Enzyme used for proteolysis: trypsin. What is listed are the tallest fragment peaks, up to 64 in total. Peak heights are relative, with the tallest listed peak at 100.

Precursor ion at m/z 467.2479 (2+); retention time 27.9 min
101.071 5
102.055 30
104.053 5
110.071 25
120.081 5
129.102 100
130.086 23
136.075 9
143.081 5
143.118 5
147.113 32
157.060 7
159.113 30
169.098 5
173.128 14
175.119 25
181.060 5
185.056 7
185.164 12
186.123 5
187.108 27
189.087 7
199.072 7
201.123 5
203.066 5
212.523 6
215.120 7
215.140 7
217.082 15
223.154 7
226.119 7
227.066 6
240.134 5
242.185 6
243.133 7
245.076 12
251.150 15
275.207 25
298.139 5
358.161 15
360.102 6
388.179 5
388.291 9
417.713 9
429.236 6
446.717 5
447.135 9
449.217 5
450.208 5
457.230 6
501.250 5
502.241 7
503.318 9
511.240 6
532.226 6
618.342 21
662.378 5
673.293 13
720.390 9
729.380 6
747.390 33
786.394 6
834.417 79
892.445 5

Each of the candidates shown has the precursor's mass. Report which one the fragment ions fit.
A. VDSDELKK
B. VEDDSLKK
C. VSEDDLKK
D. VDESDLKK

It's C: VSEDDLKK. How many b and y ions match? 5 for A, 5 for B, 9 for C and 6 for D.

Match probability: 0.99
Matched peaks: y1 (147.113), y2 (275.207), y3 (388.291), y4 (503.318), y5 (618.342), y6 (747.390), y7 (834.417), y7(2+) (417.713), b2 (187.108), y1-18 (129.102), y1-17 (130.086), y6-18 (729.380), b2-18 (169.098), b3-18 (298.139), a2 (159.113), int(EDD) (360.102), int(SEDD) (447.135), imm. E (102.055)